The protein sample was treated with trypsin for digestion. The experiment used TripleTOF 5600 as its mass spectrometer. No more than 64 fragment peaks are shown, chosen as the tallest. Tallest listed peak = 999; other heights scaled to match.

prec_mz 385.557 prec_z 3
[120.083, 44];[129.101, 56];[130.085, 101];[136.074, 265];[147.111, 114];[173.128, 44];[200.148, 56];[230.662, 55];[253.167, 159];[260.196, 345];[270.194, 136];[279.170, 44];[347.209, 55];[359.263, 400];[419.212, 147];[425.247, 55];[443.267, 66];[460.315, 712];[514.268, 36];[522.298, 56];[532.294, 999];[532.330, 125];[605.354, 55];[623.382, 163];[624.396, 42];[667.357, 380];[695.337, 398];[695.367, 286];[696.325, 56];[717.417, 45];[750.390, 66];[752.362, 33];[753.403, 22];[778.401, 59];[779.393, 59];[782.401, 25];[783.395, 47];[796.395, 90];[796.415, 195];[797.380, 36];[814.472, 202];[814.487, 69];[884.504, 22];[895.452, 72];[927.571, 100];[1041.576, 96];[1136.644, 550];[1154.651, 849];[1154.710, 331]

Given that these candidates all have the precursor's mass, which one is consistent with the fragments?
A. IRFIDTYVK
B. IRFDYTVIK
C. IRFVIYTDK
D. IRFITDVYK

Option B, IRFDYTVIK. Matched b and y ion counts: 3 for A, 11 for B, 3 for C and 3 for D.

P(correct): 99%
Ion assignments: 147.111 y1, 260.196 y2, 359.263 y3, 460.315 y4, 230.662 y4^2+, 623.382 y5, 1041.576 y8, 270.194 b2, 532.294 b4, 796.395 b6, 895.452 b7, 130.085 y1-NH3, 605.354 y5-H2O, 253.167 b2-NH3, 514.268 b4-H2O, 778.401 b6-H2O, 120.083 imm. F, 136.074 imm. Y